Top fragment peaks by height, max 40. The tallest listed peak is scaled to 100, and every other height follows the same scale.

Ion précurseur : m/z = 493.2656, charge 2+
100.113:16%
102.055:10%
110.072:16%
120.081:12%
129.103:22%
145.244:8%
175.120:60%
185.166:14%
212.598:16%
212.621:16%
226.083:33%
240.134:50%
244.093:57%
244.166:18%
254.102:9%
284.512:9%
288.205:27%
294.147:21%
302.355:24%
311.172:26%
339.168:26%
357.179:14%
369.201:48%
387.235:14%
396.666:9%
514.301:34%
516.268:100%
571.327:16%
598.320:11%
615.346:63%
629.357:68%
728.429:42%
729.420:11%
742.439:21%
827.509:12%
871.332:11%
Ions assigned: 175.12 y1 +R | 369.20 y3 +GH | 516.27 y4 +F | 629.36 y5 +L | 742.44 y6 +I | 244.09 b2 +EN | 357.18 b3 +I | 226.08 b2-H2O | 339.17 b3-H2O | 102.06 a1 | 110.07 imm. H | 120.08 imm. F
Possible peptides:
#1 ENILFGHR [99%]
Molecular formula: C44H68N14O12 | Error: +2.6 ppm | Intensity explained: 48% | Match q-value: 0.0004 | Protein's organism: Saccharomyces cerevisiae | Precursor neutral mass: 984.517 Da

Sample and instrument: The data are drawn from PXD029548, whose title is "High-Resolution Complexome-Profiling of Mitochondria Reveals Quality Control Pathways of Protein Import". The sample was prepared from Saccharomyces cerevisiae. Sample details: material: isolated mitochondria; extract: digitonin-solubilised protein complexes, blue native gel slice; fraction: gel slice 113. Digestion protease: trypsin. The spectra were recorded on Orbitrap Exploris 480.